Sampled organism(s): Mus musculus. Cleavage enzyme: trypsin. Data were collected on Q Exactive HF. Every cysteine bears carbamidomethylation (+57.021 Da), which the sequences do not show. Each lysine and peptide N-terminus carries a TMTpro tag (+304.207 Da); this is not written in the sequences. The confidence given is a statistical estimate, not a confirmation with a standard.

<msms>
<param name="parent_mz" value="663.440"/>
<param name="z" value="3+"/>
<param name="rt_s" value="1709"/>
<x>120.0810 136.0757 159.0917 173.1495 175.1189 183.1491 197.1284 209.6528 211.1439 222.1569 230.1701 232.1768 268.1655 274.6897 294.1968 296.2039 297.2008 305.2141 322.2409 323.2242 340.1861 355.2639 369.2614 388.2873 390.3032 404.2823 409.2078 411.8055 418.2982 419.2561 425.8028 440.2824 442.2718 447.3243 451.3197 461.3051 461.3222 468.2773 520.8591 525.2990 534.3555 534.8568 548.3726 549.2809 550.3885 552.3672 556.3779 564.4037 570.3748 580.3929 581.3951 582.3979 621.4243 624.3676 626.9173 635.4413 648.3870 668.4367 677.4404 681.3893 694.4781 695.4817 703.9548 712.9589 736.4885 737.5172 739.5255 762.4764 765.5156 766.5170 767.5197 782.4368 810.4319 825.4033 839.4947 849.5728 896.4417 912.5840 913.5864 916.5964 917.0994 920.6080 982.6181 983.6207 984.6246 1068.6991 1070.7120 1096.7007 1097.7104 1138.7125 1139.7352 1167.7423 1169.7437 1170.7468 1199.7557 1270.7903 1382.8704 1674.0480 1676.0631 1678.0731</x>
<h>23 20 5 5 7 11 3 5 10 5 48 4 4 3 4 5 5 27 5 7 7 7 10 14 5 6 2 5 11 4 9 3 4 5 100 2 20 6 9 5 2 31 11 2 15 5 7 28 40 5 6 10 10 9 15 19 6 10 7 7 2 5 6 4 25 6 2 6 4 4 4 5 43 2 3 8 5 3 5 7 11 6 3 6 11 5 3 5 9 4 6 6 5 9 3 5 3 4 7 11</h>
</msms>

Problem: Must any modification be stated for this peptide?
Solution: No, none to report.

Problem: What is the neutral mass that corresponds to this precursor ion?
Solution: 1987.298 Da, i.e. (m/z − 1.00728) × 3.

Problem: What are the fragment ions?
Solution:
451.3197,y1
570.3748,b5(2+)
534.8568,b4(2+)
564.4037,y2
305.2141,cleaved tag
736.4885,y4
120.0810,F immonium
461.3222,b3(2+)
635.4413,y3
626.9173,b6(2+)
668.4367,b7-18(2+)
369.2614,b1(2+)
425.8028,b2(2+)
849.5728,y5
677.4404,b7(2+)
703.9548,b8-18(2+)
737.5172,b1
920.6080,y6
1139.7352,b5
1068.6991,b4
1138.7125,y8
712.9589,b8(2+)

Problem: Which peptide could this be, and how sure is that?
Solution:
1. KIAFAITAIK | 99%